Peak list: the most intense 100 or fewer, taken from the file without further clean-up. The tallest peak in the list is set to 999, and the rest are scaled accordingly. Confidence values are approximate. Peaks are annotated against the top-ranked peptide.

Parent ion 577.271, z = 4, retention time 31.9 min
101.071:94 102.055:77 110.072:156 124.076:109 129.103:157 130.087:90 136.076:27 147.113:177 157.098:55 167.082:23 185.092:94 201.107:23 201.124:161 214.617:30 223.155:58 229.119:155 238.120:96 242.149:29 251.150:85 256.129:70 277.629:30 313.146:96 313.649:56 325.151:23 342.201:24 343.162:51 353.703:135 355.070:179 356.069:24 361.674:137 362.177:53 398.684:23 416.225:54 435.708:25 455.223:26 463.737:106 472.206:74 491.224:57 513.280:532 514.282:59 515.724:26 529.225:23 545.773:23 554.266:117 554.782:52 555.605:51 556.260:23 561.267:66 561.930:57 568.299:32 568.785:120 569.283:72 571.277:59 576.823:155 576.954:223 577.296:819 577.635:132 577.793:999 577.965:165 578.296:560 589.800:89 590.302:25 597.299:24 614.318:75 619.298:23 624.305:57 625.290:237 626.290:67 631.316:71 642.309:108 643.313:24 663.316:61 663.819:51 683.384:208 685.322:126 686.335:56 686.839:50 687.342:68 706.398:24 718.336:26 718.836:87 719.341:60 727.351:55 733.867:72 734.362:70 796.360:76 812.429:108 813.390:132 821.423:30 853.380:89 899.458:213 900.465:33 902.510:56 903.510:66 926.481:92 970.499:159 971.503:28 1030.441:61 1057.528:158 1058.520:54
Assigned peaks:
m/z 147.113: y(1)
m/z 706.398: y(6)
m/z 353.703: y(6)^2+
m/z 821.423: y(7)
m/z 589.800: y(11)^2+
m/z 663.316: y(12)^2+
m/z 727.351: y(13)^2+
m/z 561.267: y(15)^3+
m/z 277.629: b(4)^2+
m/z 625.290: b(5)
m/z 313.146: b(5)^2+
m/z 361.674: b(6)^2+
m/z 853.380: b(7)
m/z 491.224: b(8)^2+
m/z 129.103: y(1)-H2O
m/z 130.087: y(1)-NH3
m/z 545.773: y(10)-NH3^2+
m/z 631.316: y(12)-CH4SO^2+
m/z 718.336: y(13)-H2O^2+
m/z 718.836: y(13)-NH3^2+
m/z 101.071: imm. Q
m/z 102.055: imm. E
m/z 110.072: imm. H
m/z 313.649: b(5)^2+ isotope
m/z 362.177: b(6)^2+ isotope
m/z 590.302: y(11)^2+ isotope
m/z 626.290: b(5) isotope
m/z 663.819: y(12)^2+ isotope
m/z 719.341: y(13)-NH3^2+ isotope
Likeliest peptide: MRHEAPMQM[Oxidation]ASAQDARFGQK
Probability: 99%
Modifications: oxidation on M9
Molecular formula: C94H152N32O30S3
Monoisotopic mass: 2305.0514 Da
Bonds covered: 9 of 19
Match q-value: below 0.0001
Organism: Mus musculus
Observed mass: 2305.055 Da

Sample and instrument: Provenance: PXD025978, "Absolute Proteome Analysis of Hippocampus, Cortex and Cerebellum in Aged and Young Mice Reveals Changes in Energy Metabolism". The specimen is from Mus musculus. Sample conditions: strain: C57BL/10J; extract: SDS lysate, MED FASP LysC and trypsin digest. The sample was digested using trypsin. Run on Q Exactive HF, fragmented with HCD.